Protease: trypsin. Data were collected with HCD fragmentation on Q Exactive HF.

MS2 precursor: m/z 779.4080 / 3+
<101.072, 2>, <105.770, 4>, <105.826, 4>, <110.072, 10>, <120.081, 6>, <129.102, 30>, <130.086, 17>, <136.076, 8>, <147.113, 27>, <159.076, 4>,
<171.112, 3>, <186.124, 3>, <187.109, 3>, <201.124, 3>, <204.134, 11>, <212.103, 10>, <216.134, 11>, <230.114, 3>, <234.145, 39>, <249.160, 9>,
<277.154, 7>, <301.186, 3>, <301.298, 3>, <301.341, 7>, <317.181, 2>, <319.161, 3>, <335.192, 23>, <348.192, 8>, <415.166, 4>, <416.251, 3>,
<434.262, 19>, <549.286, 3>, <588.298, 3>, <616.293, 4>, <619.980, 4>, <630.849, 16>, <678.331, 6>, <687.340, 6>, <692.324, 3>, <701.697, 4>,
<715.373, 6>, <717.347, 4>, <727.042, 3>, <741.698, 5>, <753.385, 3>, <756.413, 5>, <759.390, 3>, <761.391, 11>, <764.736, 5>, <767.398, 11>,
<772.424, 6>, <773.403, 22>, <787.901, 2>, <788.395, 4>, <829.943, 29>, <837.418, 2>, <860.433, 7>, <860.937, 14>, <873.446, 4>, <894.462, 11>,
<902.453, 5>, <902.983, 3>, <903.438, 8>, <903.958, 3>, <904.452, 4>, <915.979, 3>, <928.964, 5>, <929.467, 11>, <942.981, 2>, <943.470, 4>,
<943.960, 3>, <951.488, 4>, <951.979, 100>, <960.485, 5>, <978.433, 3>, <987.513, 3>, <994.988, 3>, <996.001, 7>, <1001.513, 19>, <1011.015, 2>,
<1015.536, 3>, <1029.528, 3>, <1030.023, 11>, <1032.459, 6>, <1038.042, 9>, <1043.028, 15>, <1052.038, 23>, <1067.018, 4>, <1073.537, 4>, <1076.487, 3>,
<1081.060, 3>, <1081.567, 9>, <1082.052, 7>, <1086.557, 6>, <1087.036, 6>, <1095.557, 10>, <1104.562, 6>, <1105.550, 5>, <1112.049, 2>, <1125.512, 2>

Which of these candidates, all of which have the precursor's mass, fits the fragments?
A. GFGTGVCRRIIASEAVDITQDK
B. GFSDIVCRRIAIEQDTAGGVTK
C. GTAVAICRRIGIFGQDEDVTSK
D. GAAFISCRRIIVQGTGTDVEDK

Best fit: C

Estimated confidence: 0.99
Explained peaks: imm(Q) = 101.072 | imm(F) = 120.081 | y1-18 = 129.102 | y1-17 = 130.086 | y1 = 147.113 | b2 = 159.076 | int(AV) = 171.112 | int(VT) = 201.124 | b3-18 = 212.103 | y2-18 = 216.134 | b3 = 230.114 | y2 = 234.145 | y3-18 = 317.181 | y3 = 335.192 | y4-18 = 416.251 | y4 = 434.262 | y5 = 549.286 | y6 = 678.331 | p-18^3 = 773.403 | b16^2 = 829.943 | b17^2 = 894.462 | b18-18^2 = 942.981 | b18-17^2 = 943.470 | b18^2 = 951.979 | y17-17^2 = 960.485 | y9 = 978.433 | y18-17^2 = 996.001 | b19^2 = 1001.513 | b20-18^2 = 1043.028 | b20^2 = 1052.038 | y20-17^2 = 1081.060 | b21-18^2 = 1086.557 | b21-17^2 = 1087.036 | b21^2 = 1095.557 | y10 = 1125.512